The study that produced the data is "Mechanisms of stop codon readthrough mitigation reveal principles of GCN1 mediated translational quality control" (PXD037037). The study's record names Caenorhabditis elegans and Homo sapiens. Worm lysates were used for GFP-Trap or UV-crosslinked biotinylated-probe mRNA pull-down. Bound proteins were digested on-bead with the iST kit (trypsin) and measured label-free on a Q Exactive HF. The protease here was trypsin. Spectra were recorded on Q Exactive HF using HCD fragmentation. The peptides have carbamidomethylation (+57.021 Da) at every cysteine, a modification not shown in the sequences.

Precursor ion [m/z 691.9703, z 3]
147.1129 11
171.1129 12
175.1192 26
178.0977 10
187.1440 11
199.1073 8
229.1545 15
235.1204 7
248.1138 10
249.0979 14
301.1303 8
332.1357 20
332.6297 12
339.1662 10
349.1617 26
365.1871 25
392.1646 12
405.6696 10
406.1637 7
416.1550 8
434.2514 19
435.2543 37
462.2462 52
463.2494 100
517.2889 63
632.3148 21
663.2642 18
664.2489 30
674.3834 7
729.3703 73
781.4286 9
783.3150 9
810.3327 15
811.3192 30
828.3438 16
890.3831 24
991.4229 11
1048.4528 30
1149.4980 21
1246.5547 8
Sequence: no peptide assigned
Observed mass: 2072.889 Da